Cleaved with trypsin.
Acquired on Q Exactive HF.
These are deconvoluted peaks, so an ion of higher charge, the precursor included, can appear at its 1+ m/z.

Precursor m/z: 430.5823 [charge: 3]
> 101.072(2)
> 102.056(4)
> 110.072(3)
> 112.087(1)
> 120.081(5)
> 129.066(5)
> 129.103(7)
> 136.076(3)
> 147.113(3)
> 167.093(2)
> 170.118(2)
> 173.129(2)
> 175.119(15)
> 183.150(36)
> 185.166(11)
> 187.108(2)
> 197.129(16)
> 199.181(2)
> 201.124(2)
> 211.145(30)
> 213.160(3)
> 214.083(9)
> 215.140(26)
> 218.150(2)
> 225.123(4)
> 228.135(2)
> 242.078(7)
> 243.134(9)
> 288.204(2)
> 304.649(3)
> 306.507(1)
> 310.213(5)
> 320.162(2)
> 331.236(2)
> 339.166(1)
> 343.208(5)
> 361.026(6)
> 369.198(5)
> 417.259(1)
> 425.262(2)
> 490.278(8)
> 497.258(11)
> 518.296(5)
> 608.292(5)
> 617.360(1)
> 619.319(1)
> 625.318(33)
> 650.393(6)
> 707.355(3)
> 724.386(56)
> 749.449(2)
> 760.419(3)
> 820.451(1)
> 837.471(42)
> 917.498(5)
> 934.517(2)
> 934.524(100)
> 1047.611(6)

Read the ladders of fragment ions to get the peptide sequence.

At charge 3+, a precursor m/z of 430.5823 gives a neutral mass of 1288.725 Da.

Starting from water plus a proton (19.018), the y series reads from the C-terminus:
y1 175.119: +156.101 = R
y2 369.198: +194.079 = H(+57.02)
y3 497.258: +128.060 = Q
y4 625.318: +128.060 = Q
y5 724.386: +99.068 = V
y6 837.471: +113.085 = L/I
y7 934.524: +97.053 = P
y8 1047.611: +113.087 = L/I
Difference between MH+ and the last y ion: 242.12 = tentatively E + L/I, or K + N, or N + Q, order unknown

Partial sequence: (242.12 Da)LPLVQQH[+57.0215]R. I and L are not distinguished.

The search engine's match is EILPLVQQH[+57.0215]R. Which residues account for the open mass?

- EI: calculated 242.127, observed 242.12
Calculated mass 1288.725 Da; observed 1288.725 Da.

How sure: strong
Peak annotations: 175.119: y1, 369.198: y2, 497.258: y3, 625.318: y4, 724.386: y5, 837.471: y6, 934.524: y7, 1047.611: y8, 243.134: b2, 608.292: y4-17, 304.649: y4-17^2+, 707.355: y5-17, 820.451: y6-17, 917.498: y7-17, 225.123: b2-18, 102.056: a1, 215.140: a2, 183.150: int LP-28, 185.166: int LV-28, 211.145: int LP, 213.160: int LV, 228.135: int VQ, 310.213: int PLV, 101.072: Imm-Q, 110.072: Imm-H, 112.087: Imm-R-17